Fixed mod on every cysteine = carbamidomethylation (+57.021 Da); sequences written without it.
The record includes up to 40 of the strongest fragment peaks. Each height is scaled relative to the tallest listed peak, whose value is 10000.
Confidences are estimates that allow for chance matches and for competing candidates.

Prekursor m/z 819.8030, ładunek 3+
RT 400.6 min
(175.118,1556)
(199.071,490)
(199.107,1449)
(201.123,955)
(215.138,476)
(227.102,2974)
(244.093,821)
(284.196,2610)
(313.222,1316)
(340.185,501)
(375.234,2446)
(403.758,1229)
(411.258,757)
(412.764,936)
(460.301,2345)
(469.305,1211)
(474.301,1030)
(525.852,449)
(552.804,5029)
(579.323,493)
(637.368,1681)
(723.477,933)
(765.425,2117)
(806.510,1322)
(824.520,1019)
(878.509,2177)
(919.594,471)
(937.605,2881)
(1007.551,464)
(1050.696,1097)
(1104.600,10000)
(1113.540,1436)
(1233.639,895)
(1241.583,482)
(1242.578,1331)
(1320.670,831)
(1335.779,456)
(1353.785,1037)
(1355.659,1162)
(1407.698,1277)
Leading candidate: KLAPTLVTLLSSEPEIQYVSLR
Confidence: 0.99
Modified residues: none | Precursor mass error: -0.8 ppm | Matched intensity: 86% | Bond coverage: 15 of 21 | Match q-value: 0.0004 | Protein: AP complex subunit beta (TRIADDRAFT_57237, B3RYW3) | Precursor neutral mass: 2456.387 Da | Stretches of unproven order: K1-A3, P4-V7, S20-L21
Explained peaks: y(1) at 175.118 | PT internal at 199.107 | VT internal at 201.123 | TL internal at 215.138 | EP internal at 227.102 | b(3) at 313.222 | PEI internal at 340.185 | y(3) at 375.234 | b(8)-H2O++ at 403.758 | PTLV internal at 411.258 | b(8)++ at 412.764 | b(9)-H2O++ at 460.301 | b(9)++ at 469.305 | y(4) at 474.301 | b(10)++ at 525.852 | y(9)++ at 552.804 | y(5) at 637.368 | b(7) at 723.477 | y(6) at 765.425 | b(8)-H2O at 806.510 | b(8) at 824.520 | y(7) at 878.509 | b(9)-H2O at 919.594 | b(9) at 937.605 | y(8) at 1007.551 | b(10) at 1050.696 | y(9) at 1104.600 | y(10) at 1233.639 | y(11) at 1320.670 | b(13)-H2O at 1335.779 | b(13) at 1353.785 | y(12) at 1407.698

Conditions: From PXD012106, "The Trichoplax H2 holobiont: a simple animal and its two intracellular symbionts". Sample origin: Trichoplax sp. H2. Sample conditions: material: whole animals. The protease here was trypsin. MS/MS on Q Exactive, fragmentation by HCD.